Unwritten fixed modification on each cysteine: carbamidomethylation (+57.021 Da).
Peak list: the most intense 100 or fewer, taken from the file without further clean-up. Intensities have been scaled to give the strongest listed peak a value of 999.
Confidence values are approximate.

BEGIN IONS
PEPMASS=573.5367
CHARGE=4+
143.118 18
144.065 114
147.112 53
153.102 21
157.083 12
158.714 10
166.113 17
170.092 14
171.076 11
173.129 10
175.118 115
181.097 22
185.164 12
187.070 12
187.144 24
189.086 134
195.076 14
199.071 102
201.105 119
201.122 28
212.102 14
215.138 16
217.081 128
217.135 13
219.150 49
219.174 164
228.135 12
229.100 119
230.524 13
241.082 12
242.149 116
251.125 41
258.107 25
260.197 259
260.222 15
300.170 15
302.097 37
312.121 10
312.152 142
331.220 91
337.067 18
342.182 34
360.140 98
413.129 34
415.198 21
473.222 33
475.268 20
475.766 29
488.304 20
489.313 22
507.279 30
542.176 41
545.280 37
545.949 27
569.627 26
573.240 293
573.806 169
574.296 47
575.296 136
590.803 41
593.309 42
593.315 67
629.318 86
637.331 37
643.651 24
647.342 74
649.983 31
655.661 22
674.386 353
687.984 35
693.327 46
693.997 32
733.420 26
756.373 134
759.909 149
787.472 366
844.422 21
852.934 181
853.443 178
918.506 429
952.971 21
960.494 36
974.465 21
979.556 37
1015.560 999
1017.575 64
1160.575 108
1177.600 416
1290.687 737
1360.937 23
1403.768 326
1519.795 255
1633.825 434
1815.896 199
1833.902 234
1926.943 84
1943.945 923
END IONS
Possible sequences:
* DTLQEAN[+0.9840]DILNNLKDFDRR (confidence 98%)
Mods: deamidation on N7
Formula: C96H155N29O36
Error: -0.5 ppm
Share of listed intensity explained: 48%
Backbone bonds with an ion: 12 of 18
Protein match: Laminin subunit gamma-1 (LAMC1, P11047)
Species: Homo sapiens
Fragment annotation:
y2++: 166.113
y1: 175.118
AN[+0.9840] internal: 187.070
TL-CO internal: 187.144
a2: 189.086
b2-H2O: 199.071
TL internal: 215.138
b2: 217.081
LN internal: 228.135
LQ internal: 242.149
QE internal: 258.107
AN[+0.9840]D internal: 302.097
b3-H2O: 312.152
y2: 331.220
y7++: 475.268
y13+++: 545.280
y4: 593.315
y10-NH3++: 637.331
y12++: 759.909
y14-NH3++: 844.422
y14++: 852.934
y14++ 13C: 853.443
y9-NH3: 1160.575
y9: 1177.600
y10: 1290.687
y11: 1403.768
y13: 1633.825
y15-H2O: 1815.896
y15: 1833.902
y16-H2O: 1943.945

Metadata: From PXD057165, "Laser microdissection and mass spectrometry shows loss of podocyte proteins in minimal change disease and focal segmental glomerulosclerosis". organism=Homo sapiens. Conditions of this sample: material: kidney glomeruli (laser-microdissected, FFPE biopsy); clinical group: membranous nephropathy. Digestion of the proteins employed trypsin. Data acquired on Q Exactive.